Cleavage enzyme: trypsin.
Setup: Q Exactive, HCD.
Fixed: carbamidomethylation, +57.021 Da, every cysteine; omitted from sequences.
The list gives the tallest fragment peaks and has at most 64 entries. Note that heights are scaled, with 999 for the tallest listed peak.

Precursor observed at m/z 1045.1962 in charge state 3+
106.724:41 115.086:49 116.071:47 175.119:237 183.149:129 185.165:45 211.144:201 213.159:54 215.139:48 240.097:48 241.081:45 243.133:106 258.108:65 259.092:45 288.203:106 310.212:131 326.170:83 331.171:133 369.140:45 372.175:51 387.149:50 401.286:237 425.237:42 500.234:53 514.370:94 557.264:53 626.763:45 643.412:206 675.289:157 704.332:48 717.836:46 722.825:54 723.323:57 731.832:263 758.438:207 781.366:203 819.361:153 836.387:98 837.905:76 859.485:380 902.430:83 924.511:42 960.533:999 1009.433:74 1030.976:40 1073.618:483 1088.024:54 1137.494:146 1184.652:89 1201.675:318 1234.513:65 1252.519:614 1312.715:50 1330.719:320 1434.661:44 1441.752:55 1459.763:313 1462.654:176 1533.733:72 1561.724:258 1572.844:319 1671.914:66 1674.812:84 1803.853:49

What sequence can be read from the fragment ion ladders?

At charge 3+, a precursor m/z of 1045.1962 gives a neutral mass of 3132.567 Da.

y series (read from the C-terminus; start 19.018, water plus a proton):
y1 175.119: +156.101 = R
y2 288.203: +113.084 = L/I
y3 401.286: +113.083 = L/I
y4 514.370: +113.084 = L/I
y5 643.412: +129.042 = E
y6 758.438: +115.026 = D
y7 859.485: +101.047 = T
y8 960.533: +101.048 = T
y9 1073.618: +113.085 = L/I
y10 1201.675: +128.057 = Q
y11 1330.719: +129.044 = E
y12 1459.763: +129.044 = E
y13 1572.844: +113.081 = L/I
y14 1671.914: +99.070 = V
What remains between the final y ion and the whole peptide (MH+)? 1461.66 = a stretch that the mass alone does not identify

b fragments, read from the N-terminus, starting with one proton (1.007):
b? 331.171: +330.164 = a stretch that the mass alone does not identify
b? 557.264: +226.093 = a gap that may be E + P (this step gives no order)
b? 704.332: +147.068 = F
b? 819.361: +115.029 = D
b? 1009.433: +190.072 = W(+3.99)
b? 1137.494: +128.061 = Q
b? 1252.519: +115.025 = D
b? 1462.654: +210.135 = a gap that may be L/I + P (this step gives no order)
b? 1561.724: +99.070 = V
b? 1674.812: +113.088 = L/I
b? 1803.853: +129.041 = E

Result: [330.164][226.093]FDW[Trp->Kynurenin]QD[210.135]VLEEQLTTDELLLR, incomplete where a mass is shown. L = Leu or Ile.

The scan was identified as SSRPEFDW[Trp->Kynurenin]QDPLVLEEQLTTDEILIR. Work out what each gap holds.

330.164 Da is SSR, whose residues add up to 330.165.
226.093 Da is PE, whose residues add up to 226.095.
210.135 Da is PL, whose residues add up to 210.137.
The whole peptide comes to 3132.562 Da, against 3132.567 measured.

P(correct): 0.90
Assigned peaks: 175.119 is y1, 288.203 is y2, 401.286 is y3, 514.370 is y4, 643.412 is y5, 758.438 is y6, 859.485 is y7, 960.533 is y8, 1073.618 is y9, 1201.675 is y10, 1330.719 is y11, 1459.763 is y12, 1572.844 is y13, 1671.914 is y14, 331.171 is b3, 557.264 is b5, 704.332 is b6, 819.361 is b7, 1009.433 is b8, 1137.494 is b9, 1252.519 is b10, 626.763 is b10^2, 675.289 is b11^2, 1462.654 is b12, 731.832 is b12^2, 1561.724 is b13, 781.366 is b13^2, 1674.812 is b14, 837.905 is b14^2, 1803.853 is b15, 902.430 is b15^2, 1030.976 is b17^2, 1184.652 is y10-NH3, 1312.715 is y11-H2O, 1441.752 is y12-H2O, 1234.513 is b10-H2O, 722.825 is b12-H2O^2, 723.323 is b12-NH3^2, 1434.661 is a12, 1533.733 is a13, 183.149 is int PL-CO, 185.165 is int LV-CO, 211.144 is int PL, 213.159 is int LV, 215.139 is int LT, 240.097 is int EQ-H2O, 241.081 is int EE-H2O, 243.133 is int LE, 258.108 is int EQ, 259.092 is int EE, 310.212 is int PLV, 326.170 is int DPL, 369.140 is int EEQ-H2O, 372.175 is int LEE, 387.149 is int EEQ, 425.237 is int DPLV, 500.234 is int LEEQ